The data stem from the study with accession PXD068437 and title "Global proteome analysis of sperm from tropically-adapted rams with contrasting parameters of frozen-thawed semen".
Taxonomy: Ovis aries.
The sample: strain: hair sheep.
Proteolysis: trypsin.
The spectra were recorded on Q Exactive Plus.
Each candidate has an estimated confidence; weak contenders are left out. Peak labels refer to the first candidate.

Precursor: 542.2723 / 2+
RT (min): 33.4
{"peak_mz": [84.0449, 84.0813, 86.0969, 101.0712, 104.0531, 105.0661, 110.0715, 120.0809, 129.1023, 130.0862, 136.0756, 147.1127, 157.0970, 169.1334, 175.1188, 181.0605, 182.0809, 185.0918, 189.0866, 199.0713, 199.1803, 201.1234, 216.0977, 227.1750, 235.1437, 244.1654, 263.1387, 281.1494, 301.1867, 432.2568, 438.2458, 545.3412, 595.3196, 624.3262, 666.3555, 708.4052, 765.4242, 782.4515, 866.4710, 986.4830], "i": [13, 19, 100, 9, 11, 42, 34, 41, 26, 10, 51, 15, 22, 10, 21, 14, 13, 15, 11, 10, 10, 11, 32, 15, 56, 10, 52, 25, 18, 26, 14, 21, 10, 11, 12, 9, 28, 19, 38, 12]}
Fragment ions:
- y1, 147.1127
- y2, 244.1654
- y3, 301.1867
- y4, 438.2458
- y5, 624.3262
- y8, 986.4830
- b2, 185.0918
- y1-H2O, 129.1023
- y1-NH3, 130.0862
- a2, 157.0970
- imm. Q-NH3, 84.0449
- imm. K-NH3, 84.0813
- imm. Q, 101.0712
- imm. H, 110.0715
- imm. F, 120.0809
Top hit: PSFQWHGPK
Match probability: 98%
Elemental formula: C52H70N14O12; Share of listed intensity explained: 29%; Bonds covered: 7 of 8; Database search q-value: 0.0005; Measured neutral mass: 1082.530 Da; Cleavage: one end was not made by the enzyme